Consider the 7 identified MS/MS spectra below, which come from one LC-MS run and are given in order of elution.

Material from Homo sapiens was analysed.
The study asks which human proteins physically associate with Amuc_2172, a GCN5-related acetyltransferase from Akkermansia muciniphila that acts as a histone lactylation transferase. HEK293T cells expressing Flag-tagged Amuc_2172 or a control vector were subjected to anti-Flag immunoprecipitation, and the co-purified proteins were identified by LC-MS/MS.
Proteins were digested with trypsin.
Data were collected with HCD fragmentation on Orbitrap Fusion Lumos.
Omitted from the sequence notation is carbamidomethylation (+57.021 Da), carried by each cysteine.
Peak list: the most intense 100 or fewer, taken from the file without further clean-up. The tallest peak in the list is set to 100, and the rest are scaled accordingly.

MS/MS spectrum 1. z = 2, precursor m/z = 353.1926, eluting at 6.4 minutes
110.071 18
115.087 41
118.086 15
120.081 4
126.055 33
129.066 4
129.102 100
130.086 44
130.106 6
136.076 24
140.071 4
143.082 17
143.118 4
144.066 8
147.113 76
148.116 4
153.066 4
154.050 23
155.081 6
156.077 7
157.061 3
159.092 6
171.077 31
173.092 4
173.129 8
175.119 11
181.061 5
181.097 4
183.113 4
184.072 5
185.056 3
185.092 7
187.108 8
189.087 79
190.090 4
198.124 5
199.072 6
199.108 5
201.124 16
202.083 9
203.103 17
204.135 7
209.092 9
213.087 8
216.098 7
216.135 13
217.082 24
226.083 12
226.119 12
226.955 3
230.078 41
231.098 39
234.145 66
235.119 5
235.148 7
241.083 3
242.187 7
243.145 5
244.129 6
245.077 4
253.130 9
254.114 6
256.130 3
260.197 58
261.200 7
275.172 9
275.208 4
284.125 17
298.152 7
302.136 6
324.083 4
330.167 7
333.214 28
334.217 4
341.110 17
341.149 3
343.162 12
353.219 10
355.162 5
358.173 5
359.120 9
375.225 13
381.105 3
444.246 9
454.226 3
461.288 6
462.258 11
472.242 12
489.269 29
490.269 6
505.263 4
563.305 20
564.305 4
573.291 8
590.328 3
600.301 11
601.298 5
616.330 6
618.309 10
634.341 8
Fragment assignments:
* 147.113 = y1 +K
* 234.145 = y2 +S
* 333.214 = y3 +V
* 462.258 = y4 +E
* 563.305 = y5 +T
* 634.341 = y6 +A
* 143.082 = b2 +AA
* 244.129 = b3 +T
* 472.242 = b5 +EV
* 129.102 = y1-H2O
* 130.086 = y1-NH3
* 444.246 = y4-H2O
* 616.330 = y6-H2O
* 226.119 = b3-H2O
* 355.162 = b4-H2O
* 454.226 = b5-H2O
* 115.087 = a2
* 216.135 = a3
* 284.125 = int(ATE-H2O)
* 302.136 = int(ATE)
* 330.167 = int(TEV)
* 130.106 = y1-H2O iso1
* 148.116 = y1 iso1
* 235.148 = y2 iso1
* 334.217 = y3 iso1
* 564.305 = y5 iso1
Candidates, best first:
* AATEVSK (prob. 0.99)
PTMs: none; Chemical formula: C29H52N8O12; Bond coverage: 6 of 6; Source protein: A-kinase anchor protein 12 (AKAP12, Q02952)

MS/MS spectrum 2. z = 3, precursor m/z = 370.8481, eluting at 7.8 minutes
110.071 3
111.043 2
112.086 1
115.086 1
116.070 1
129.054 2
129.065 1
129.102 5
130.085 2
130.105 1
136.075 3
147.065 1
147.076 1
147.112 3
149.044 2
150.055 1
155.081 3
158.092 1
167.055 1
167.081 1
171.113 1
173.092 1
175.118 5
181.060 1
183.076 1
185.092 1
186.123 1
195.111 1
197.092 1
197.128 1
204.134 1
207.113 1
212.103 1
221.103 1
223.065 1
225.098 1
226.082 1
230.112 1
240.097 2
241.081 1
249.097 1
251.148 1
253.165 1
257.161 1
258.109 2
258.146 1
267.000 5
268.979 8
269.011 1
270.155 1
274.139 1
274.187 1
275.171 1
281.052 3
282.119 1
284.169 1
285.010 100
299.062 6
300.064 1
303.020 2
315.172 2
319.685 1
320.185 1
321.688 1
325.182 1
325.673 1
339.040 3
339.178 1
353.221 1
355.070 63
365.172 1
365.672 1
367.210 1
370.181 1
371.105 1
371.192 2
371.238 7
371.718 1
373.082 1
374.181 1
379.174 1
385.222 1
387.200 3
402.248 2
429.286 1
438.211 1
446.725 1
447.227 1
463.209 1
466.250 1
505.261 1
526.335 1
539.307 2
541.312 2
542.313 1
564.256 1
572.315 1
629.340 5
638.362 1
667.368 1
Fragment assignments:
* 175.118 = y1 +R
* 274.187 = y2 +V
* 402.248 = y3 +Q
* 539.307 = y4 +H
* 270.155 = y4++
* 667.368 = y5 +Q
* 158.092 = y1-NH3
* 257.161 = y2-NH3
* 385.222 = y3-NH3
* 325.673 = y5-NH3++
* 446.725 = y7-H2O++
* 183.076 = b2-H2O
* 173.092 = a2
* 365.172 = parent-NH3+++
* 110.071 = immonium H
* 112.086 = immonium R-NH3
Candidates, best first:
* EAENQHQVR (prob. 0.90)
PTMs: none; Chemical formula: C44H71N17O17; Bond coverage: 5 of 8; Source protein: Long-chain fatty acid transport protein 4 (SLC27A4, Q6P1M0)

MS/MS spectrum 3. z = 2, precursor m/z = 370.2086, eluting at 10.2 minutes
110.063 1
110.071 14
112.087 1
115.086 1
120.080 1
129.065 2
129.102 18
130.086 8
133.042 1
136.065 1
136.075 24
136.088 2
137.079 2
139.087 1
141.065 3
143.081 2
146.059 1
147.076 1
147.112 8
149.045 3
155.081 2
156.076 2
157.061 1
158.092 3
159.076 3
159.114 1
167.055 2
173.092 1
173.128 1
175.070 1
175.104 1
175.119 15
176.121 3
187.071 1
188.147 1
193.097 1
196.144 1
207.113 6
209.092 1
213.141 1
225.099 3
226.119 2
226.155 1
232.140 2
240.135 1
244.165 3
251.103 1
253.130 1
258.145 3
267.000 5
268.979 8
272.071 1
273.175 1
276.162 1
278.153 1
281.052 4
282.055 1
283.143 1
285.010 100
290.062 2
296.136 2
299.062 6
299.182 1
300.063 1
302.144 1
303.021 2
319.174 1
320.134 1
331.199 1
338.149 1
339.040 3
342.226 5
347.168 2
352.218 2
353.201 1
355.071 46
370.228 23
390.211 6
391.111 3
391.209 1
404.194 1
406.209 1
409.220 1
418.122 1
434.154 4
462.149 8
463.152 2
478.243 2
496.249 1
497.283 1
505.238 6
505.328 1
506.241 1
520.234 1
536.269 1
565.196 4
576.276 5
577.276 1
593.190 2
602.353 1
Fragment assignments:
* 147.112 = y1 +K
* 244.165 = y2 +P
* 331.199 = y3 +S
* 602.353 = y6 +SAI
* 225.099 = b2 +HS
* 296.136 = b3 +A
* 409.220 = b4 +I
* 496.249 = b5 +S
* 129.102 = y1-H2O
* 130.086 = y1-NH3
* 226.155 = y2-H2O
* 391.209 = b4-H2O
* 478.243 = b5-H2O
* 110.071 = immonium H
Candidates, best first:
* HSAISPK (prob. 0.90)
PTMs: none; Chemical formula: C32H54N10O10; Bond coverage: 6 of 6; Source protein: Zinc finger CCCH domain-containing protein 8 (ZC3H8, Q8N5P1)

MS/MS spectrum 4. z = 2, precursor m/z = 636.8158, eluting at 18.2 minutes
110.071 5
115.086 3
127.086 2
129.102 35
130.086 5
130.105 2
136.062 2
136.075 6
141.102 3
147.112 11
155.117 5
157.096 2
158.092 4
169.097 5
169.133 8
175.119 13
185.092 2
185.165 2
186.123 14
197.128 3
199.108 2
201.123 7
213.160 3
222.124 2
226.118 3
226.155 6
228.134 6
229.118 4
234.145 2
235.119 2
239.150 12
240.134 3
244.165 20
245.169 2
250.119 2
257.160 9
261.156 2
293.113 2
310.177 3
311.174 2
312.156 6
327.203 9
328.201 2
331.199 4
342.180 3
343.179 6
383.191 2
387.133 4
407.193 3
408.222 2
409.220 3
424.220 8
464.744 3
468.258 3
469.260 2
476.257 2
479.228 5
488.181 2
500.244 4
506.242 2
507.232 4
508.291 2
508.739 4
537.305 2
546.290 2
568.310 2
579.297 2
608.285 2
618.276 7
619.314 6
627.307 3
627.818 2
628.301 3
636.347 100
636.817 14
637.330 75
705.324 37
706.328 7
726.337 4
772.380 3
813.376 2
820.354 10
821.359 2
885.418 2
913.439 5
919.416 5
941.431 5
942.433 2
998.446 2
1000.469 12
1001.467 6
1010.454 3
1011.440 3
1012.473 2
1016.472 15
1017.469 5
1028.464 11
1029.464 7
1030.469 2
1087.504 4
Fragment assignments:
* 147.112 = y1 +K
* 479.228 = y4 +CTA
* 705.324 = y6 +PE
* 820.354 = y7 +D
* 919.416 = y8 +V
* 1016.472 = y9 +P
* 508.739 = y9++
* 1087.504 = y10 +A
* 186.123 = b2 +GK
* 257.160 = b3 +A
* 568.310 = b6 +PVD
* 129.102 = y1-H2O
* 130.086 = y1-NH3
* 201.123 = y2-NH3
* 169.097 = b2-NH3
* 239.150 = b3-H2O
* 240.134 = b3-NH3
* 627.818 = parent-H2O++
* 628.301 = parent-NH3++
* 636.817 = parent++
* 312.156 = int(PVD)
* 383.191 = int(APVD)
* 387.133 = int(PEC)
* 488.181 = int(PECT)
* 130.105 = y1-H2O iso1
* 706.328 = y6 iso1
* 821.359 = y7 iso1
* 1017.469 = y9 iso1
Candidates, best first:
* GKAPVDPECTAK (prob. 0.99)
PTMs: only the fixed ones; Chemical formula: C53H89N15O19S; Bond coverage: 7 of 11; Source protein: Poly [ADP-ribose] polymerase 2 (PARP2, Q9UGN5)

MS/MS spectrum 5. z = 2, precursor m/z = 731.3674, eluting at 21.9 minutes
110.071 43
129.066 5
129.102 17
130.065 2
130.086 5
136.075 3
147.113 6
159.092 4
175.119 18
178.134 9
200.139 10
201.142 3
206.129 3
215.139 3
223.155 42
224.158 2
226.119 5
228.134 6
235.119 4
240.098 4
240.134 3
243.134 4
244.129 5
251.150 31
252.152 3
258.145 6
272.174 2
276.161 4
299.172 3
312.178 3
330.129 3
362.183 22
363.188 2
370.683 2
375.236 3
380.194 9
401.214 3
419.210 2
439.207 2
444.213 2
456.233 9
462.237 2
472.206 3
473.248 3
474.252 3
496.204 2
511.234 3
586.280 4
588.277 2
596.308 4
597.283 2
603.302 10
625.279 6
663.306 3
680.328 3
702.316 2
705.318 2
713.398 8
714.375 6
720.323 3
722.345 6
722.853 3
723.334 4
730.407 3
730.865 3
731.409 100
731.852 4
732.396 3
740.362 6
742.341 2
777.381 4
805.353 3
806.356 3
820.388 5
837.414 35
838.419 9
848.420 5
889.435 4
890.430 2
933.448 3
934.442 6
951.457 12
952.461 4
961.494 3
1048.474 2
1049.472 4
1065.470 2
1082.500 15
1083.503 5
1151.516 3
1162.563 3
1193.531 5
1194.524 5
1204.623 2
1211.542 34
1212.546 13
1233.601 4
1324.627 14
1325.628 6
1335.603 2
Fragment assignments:
* 147.113 = y1 +K
* 276.161 = y2 +E
* 462.237 = y3 +W
* 720.323 = y5 +EE
* 848.420 = y6 +K
* 961.494 = y7 +L
* 1204.623 = y9 +DK
* 129.102 = y1-H2O
* 130.086 = y1-NH3
* 258.145 = y2-H2O
* 702.316 = y5-H2O
* 240.098 = b2-H2O
* 596.308 = b5-H2O
* 597.283 = b5-NH3
* 159.092 = immonium W
Candidates, best first:
* EQDKLKEEWEK (prob. 0.90)
PTMs: none; Chemical formula: C64H100N16O23; Bond coverage: 7 of 10; Source protein: LIM and calponin homology domains-containing protein 1 (LIMCH1, Q9UPQ0)

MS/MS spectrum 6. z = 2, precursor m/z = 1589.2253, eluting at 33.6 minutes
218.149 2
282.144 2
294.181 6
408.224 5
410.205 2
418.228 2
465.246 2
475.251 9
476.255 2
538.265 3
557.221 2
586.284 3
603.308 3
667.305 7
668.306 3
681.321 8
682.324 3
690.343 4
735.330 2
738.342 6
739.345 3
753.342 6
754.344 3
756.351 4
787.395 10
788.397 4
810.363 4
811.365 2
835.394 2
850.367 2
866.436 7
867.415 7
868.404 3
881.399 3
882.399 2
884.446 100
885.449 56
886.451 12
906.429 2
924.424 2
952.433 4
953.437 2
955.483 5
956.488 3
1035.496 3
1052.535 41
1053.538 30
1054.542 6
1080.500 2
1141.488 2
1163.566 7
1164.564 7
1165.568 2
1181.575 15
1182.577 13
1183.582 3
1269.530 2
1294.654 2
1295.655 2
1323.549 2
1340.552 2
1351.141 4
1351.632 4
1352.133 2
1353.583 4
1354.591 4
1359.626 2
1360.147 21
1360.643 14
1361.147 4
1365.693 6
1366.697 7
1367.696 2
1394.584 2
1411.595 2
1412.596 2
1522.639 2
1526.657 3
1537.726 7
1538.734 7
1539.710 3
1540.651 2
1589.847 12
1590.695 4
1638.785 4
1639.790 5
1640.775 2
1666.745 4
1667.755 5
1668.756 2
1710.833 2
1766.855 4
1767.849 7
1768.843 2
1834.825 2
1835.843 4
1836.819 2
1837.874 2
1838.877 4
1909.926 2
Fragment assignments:
* 218.149 = y2 +AK
* 418.228 = y4 +AE
* 475.251 = y5 +G
* 603.308 = y6 +Q
* 690.343 = y7 +S
* 787.395 = y8 +P
* 884.446 = y9 +P
* 955.483 = y10 +A
* 1052.535 = y11 +P
* 1181.575 = y12 +E
* 1294.654 = y13 +I
* 1365.693 = y14 +A
* 1537.726 = y16 +GD
* 1638.785 = y17 +T
* 1766.855 = y19 +GA
* 1837.874 = y20 +A
* 1359.626 = y29++
* 557.221 = b6
* 753.342 = b8 +PV
* 924.424 = b10 +NG
* 1269.530 = b13 +TDE
* 1340.552 = b14 +A
* 1411.595 = b15 +A
* 586.284 = y6-NH3
* 866.436 = y9-H2O
* 867.415 = y9-NH3
* 1035.496 = y11-NH3
* 1163.566 = y12-H2O
* 1164.564 = y12-NH3
* 1351.141 = y29-NH3++
* 735.330 = b8-H2O
* 850.367 = b9-NH3
* 1323.549 = b14-NH3
* 1394.584 = b15-NH3
* 1522.639 = b17-NH3
* 282.144 = int(SPP)
* 294.181 = int(PPV)
* 408.224 = int(PPVN)
* 410.205 = int(PPSQ)
* 465.246 = int(PPVNG)
* 538.265 = int(PPSQGA)
* 476.255 = y5 iso1
* 754.344 = b8 iso1
* 788.397 = y8 iso1
* 885.449 = y9 iso1
* 886.451 = y9 iso2
* 956.488 = y10 iso1
* 1053.538 = y11 iso1
* 1054.542 = y11 iso2
* 1165.568 = y12-NH3 iso1
* 1182.577 = y12 iso1
* 1183.582 = y12 iso2
* 1295.655 = y13 iso1
* 1351.632 = y29-NH3++ iso1
* 1352.133 = y29-NH3++ iso2
* 1366.697 = y14 iso1
* 1367.696 = y14 iso2
* 1412.596 = b15 iso1
* 1538.734 = y16 iso1
* 1639.790 = y17 iso1
* 1767.849 = y19 iso1
* 1768.843 = y19 iso2
* 1838.877 = y20 iso1
Candidates, best first:
* GEGESPPVNGTDEAAGATGDAIEPAPPSQGAEAK (prob. 0.99)
PTMs: none; Chemical formula: C131H205N37O55; Bond coverage: 21 of 33; Source protein: MARCKS-related protein (MARCKSL1, P49006)

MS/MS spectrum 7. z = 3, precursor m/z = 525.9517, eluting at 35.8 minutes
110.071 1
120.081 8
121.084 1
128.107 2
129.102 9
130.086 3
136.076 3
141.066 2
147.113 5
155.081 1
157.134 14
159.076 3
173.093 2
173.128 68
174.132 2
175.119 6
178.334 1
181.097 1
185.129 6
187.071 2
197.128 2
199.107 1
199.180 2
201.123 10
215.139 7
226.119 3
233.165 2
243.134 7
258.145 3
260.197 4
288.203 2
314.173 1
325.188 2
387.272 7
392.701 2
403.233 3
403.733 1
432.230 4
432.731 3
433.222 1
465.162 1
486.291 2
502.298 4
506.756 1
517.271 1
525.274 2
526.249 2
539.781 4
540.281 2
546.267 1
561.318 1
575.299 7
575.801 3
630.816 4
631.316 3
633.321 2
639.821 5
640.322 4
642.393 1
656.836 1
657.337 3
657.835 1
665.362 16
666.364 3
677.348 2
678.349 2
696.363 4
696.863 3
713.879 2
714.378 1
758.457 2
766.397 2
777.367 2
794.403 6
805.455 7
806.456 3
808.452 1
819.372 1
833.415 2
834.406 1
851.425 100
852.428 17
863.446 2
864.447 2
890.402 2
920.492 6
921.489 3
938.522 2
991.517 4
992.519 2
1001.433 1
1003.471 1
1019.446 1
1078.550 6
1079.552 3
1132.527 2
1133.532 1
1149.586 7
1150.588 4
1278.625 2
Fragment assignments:
* 175.119 = y1 +R
* 288.203 = y2 +L
* 991.517 = y8
* 1149.586 = y10 +GT
* 575.299 = y10++
* 1278.625 = y11 +E
* 639.821 = y11++
* 696.363 = y12++ +I
* 185.129 = b2 +LA
* 630.816 = y11-H2O++
* 157.134 = a2
* 575.801 = y10++ iso1
* 631.316 = y11-H2O++ iso1
* 640.322 = y11++ iso1
* 696.863 = y12++ iso1
* 992.519 = y8 iso1
* 1150.588 = y10 iso1
Candidates, best first:
* LAIEGTIIM(+15.99)SENLR (prob. 0.90)
PTMs: oxidation on M9; Chemical formula: C67H118N18O23S; Bond coverage: 6 of 13; Source protein: Dynein axonemal heavy chain 8 (DNAH8, Q96JB1)